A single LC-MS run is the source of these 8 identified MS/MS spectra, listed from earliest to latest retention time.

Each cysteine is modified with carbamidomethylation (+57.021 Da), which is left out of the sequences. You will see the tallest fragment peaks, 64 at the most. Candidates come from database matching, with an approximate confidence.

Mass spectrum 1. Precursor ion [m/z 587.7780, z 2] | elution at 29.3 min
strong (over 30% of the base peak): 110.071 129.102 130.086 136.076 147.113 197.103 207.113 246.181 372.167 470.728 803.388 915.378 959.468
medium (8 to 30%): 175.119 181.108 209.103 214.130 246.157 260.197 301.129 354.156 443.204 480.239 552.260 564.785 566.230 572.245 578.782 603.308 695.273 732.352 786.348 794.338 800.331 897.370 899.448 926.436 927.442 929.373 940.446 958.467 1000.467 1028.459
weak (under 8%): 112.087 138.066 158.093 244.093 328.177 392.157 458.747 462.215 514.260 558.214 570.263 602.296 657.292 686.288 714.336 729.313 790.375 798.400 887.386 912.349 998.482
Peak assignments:
- 147.11: y1 +K
- 246.18: y2 +V
- 603.31: y5 +NNE
- 732.35: y6 +E
- 803.39: y7 +A
- 940.45: y8 +H
- 470.73: y8²⁺
- 552.26: y9²⁺ +Y
- 372.17: b3 +AYH
- 443.20: b4 +A
- 572.25: b5 +E
- 686.29: b6 +N
- 800.33: b7 +N
- 929.37: b8 +E
- 129.10: y1-H2O
- 130.09: y1-NH3
- 714.34: y6-H2O
- 462.22: y8-NH3²⁺
- 354.16: b3-H2O
- 392.16: b7-NH3²⁺
- 912.35: b8-NH3
- 207.11: a2
- 181.11: int HA-CO
- 209.10: int HA
- 244.09: int EN
- 301.13: int YH
- 110.07: H immonium
- 136.08: Y immonium
Call: AYHAENNEVK (0.99)

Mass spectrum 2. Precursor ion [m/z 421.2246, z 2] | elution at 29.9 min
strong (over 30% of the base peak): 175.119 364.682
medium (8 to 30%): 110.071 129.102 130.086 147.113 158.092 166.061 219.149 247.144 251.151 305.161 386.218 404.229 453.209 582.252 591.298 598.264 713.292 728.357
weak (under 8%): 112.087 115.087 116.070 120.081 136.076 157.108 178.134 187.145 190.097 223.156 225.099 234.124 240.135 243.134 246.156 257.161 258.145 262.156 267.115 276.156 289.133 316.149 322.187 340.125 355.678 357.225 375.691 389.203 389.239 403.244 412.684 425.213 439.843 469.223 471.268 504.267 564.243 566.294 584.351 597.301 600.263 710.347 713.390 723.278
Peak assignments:
- 147.11: y1 +K
- 276.16: y2 +E
- 389.24: y3 +I
- 504.27: y4 +D
- 591.30: y5 +S
- 728.36: y6 +H
- 364.68: y6²⁺
- 251.15: b2 +IH
- 453.21: b4 +SD
- 566.29: b5 +I
- 129.10: y1-H2O
- 130.09: y1-NH3
- 258.15: y2-H2O
- 710.35: y6-H2O
- 355.68: y6-H2O²⁺
- 223.16: a2
- 425.21: a4
- 316.15: int SDI
- 340.13: int HSD
- 110.07: H immonium
Call: IHSDIEK (0.99)

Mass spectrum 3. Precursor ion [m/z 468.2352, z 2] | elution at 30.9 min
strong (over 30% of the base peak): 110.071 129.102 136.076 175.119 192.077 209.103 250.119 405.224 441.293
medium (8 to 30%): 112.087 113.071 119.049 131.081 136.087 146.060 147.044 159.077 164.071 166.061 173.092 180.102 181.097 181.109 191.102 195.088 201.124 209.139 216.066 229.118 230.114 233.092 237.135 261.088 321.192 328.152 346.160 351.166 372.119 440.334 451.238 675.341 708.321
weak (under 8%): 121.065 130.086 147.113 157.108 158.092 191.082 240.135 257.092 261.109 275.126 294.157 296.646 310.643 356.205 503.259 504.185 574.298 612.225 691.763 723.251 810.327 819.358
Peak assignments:
- 175.12: y1 +R
- 503.26: y4 +AEQ
- 574.30: y5 +A
- 675.34: y6 +T
- 157.11: y1-H2O
- 158.09: y1-NH3
- 112.09: R-NH3 immonium
Call: LM[Oxidation]TAAEQR (0.90)

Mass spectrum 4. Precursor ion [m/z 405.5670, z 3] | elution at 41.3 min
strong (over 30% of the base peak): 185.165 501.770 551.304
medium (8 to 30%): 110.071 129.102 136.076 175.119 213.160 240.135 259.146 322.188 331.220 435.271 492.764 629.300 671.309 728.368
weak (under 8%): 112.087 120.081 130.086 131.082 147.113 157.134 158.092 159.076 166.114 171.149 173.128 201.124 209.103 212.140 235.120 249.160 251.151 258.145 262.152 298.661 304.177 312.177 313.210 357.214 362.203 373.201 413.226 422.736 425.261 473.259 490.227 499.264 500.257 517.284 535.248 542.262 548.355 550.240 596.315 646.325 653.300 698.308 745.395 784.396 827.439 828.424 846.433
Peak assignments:
- 175.12: y1 +R
- 331.22: y2 +R
- 166.11: y2²⁺
- 517.28: y4 +GE
- 259.15: y4²⁺
- 646.33: y5 +E
- 745.40: y6 +V
- 373.20: y6²⁺
- 422.74: y7²⁺ +V
- 473.26: y8²⁺ +T
- 501.77: y9²⁺ +G
- 551.30: y10²⁺ +V
- 213.16: b2 +LV
- 158.09: y1-NH3
- 313.21: y2-H2O
- 500.26: y4-NH3
- 629.30: y5-NH3
- 728.37: y6-NH3
- 827.44: y7-NH3
- 492.76: y9-H2O²⁺
- 185.17: a2
- 131.08: int GT-CO
- 159.08: int GT
- 173.13: int TV-CO
- 201.12: int TV
- 240.14: int VGT-H2O
- 258.15: int VGT
- 357.21: int VGTV
- 112.09: R-NH3 immonium
Call: LVGTVVEGERR (0.99)

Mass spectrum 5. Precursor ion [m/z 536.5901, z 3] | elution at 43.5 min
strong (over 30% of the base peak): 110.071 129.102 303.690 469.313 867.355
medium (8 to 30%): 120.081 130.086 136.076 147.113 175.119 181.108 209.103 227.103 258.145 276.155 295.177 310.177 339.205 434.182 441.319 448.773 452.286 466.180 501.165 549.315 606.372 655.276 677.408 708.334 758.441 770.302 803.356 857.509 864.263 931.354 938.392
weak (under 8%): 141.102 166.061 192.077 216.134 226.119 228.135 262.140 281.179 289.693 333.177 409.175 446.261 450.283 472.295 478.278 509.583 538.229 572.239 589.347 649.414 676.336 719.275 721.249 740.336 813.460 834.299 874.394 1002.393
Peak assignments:
- 147.11: y1 +K
- 262.14: y2 +D
- 409.18: y3 +M[Oxidation]
- 572.24: y4 +Y
- 719.28: y5 +M[Oxidation]
- 834.30: y6 +D
- 931.35: y7 +P
- 466.18: y7²⁺
- 1002.39: y8 +A
- 740.34: y13²⁺
- 469.31: b5
- 606.37: b6 +H
- 303.69: b6²⁺
- 677.41: b7 +A
- 339.21: b7²⁺
- 129.10: y1-H2O
- 130.09: y1-NH3
- 655.28: y5-CH4SO
- 770.30: y6-CH4SO
- 867.36: y7-CH4SO
- 434.18: y7-CH4SO²⁺
- 938.39: y8-CH4SO
- 708.33: y13-CH4SO²⁺
- 226.12: b3-NH3
- 452.29: b5-NH3
- 589.35: b6-NH3
- 295.18: b6-NH3²⁺
- 441.32: a5
- 649.41: a7
- 181.11: int HA-CO
- 209.10: int HA
- 228.14: int GGL
- 110.07: H immonium
- 136.08: Y immonium
Call: KGGLLHAPDM[Oxidation]YM[Oxidation]DK (0.99)

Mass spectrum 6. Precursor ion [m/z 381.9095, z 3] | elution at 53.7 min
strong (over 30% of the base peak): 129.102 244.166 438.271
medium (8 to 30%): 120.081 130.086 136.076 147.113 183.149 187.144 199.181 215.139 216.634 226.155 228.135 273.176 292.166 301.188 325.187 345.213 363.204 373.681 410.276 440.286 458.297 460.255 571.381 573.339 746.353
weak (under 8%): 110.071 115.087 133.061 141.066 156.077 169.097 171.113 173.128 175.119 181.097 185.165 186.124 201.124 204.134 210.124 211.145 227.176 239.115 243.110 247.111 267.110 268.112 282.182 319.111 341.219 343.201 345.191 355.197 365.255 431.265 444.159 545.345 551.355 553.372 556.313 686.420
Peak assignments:
- 147.11: y1 +K
- 244.17: y2 +P
- 345.21: y3 +T
- 458.30: y4 +L
- 571.38: y5 +L
- 292.17: b2 +YK
- 363.20: b3 +A
- 460.26: b4 +P
- 573.34: b5 +I
- 686.42: b6 +L
- 129.10: y1-H2O
- 130.09: y1-NH3
- 226.16: y2-H2O
- 440.29: y4-H2O
- 553.37: y5-H2O
- 345.19: b3-H2O
- 556.31: b5-NH3
- 545.35: a5
- 169.10: int AP
- 183.15: int PI-CO
- 187.14: int LT-CO
- 199.18: int IL-CO
- 211.15: int PI
- 215.14: int LT
- 227.18: int IL
- 282.18: int API
- 410.28: int KAPI
- 136.08: Y immonium
Call: YKAPILLTPK (0.99)

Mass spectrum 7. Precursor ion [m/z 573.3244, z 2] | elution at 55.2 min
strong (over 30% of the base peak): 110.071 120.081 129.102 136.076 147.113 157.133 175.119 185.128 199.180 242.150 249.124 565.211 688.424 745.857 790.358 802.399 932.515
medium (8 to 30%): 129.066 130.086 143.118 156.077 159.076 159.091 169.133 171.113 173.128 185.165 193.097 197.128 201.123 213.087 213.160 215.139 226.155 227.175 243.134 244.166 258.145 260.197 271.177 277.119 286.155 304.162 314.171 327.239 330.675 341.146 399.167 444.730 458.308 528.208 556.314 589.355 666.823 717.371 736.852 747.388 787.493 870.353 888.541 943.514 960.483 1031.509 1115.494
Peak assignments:
- 147.11: y1 +K
- 260.20: y2 +L
- 589.36: y5 +TVE
- 688.42: y6 +V
- 787.49: y7 +V
- 888.54: y8 +T
- 129.07: b2 +GA
- 129.10: y1-H2O
- 130.09: y1-NH3
- 341.15: b4-H2O
Call: GAETVVTVELK (0.90)

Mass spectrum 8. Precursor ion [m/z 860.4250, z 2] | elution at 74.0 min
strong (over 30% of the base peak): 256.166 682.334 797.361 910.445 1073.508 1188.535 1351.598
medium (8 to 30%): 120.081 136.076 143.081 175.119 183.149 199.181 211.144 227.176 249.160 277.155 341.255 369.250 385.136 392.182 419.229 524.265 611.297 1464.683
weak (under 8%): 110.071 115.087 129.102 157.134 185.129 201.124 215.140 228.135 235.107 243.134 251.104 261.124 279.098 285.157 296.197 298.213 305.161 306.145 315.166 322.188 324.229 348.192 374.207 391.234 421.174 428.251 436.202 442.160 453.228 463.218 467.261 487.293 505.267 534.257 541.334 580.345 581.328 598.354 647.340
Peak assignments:
- 175.12: y1 +R
- 322.19: y2 +F
- 453.23: y3 +M
- 524.27: y4 +A
- 611.30: y5 +S
- 682.33: y6 +A
- 797.36: y7 +D
- 910.45: y8 +L
- 1073.51: y9 +Y
- 1188.54: y10 +D
- 1351.60: y11 +Y
- 1464.68: y12 +L
- 143.08: b2 +AA
- 256.17: b3 +I
- 369.25: b4 +L
- 647.34: b6 +YD
- 305.16: y2-NH3
- 436.20: y3-NH3
- 115.09: a2
- 341.26: a4
- 157.13: int AI-CO
- 185.13: int AI
- 199.18: int IL-CO
- 227.18: int IL
- 249.16: int LY-CO
- 251.10: int YD-CO
- 277.16: int LY
- 279.10: int YD
- 298.21: int AIL
- 392.18: int LYD
- 442.16: int YDY
- 463.22: int YLDA
- 505.27: int ILYD
- 120.08: F immonium
- 136.08: Y immonium
Call: AAILYDYLDASAMFR (0.99)

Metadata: The proteins underwent trypsin digestion. For these measurements the instrument was Orbitrap Exploris 480 and fragmentation was done by HCD.